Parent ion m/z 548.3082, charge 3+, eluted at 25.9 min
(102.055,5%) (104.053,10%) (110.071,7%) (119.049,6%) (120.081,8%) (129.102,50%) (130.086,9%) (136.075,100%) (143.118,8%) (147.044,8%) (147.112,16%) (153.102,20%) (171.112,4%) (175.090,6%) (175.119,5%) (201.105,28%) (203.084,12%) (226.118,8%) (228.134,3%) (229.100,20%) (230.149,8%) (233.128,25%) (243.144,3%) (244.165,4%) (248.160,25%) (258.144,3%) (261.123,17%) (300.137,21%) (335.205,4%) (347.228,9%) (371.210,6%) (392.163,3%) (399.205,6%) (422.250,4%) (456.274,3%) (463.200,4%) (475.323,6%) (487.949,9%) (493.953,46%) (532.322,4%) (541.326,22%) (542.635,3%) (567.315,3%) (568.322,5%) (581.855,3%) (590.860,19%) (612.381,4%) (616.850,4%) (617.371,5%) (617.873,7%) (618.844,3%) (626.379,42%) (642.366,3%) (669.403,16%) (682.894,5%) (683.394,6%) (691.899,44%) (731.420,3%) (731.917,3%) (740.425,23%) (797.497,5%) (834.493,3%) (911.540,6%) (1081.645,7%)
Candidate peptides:
  YPMAVGLNKGHKVTK	confident
Explained intensity: 87% | Bonds covered: 13 of 14 | Protein match: Large ribosomal subunit protein eL36 (RPL36, Q9Y3U8) | Precursor neutral mass: 1641.903 Da
Peak annotations: y1 147.112, y2 248.160, y3 347.228, y4 475.323, y5 612.381, y6 669.403, y6^2 335.205, y7 797.497, y8 911.540, y8^2 456.274, y10 1081.645, y10^2 541.326, y11^2 590.860, y12^2 626.379, y13^2 691.899, y14^2 740.425, y14^3 493.953, b2 261.123, b3 392.163, b4 463.200, y1-H2O 129.102, y1-NH3 130.086, y2-H2O 230.149, y10-H2O^2 532.322, y11-H2O^2 581.855, y12-H2O^2 617.371, y13-H2O^2 682.894, y14-H2O^2 731.420, y14-NH3^2 731.917, a2 233.128, precursor-NH3^3 542.635, int AV-CO 143.118, int AV 171.112, int MA-CO 175.090, int PM-CO 201.105, int MA 203.084, int LN 228.134, int PM 229.100, int NK 243.144, int PMA 300.137, int PMAV 399.205, int GHKV 422.250, immonium M 104.053, immonium H 110.071, immonium Y 136.075, y12-H2O^2 iso1 617.873, y13-H2O^2 iso1 683.394

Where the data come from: Sample from Homo sapiens. Proteins were cut into peptides with trypsin. The fragmentation method was HCD.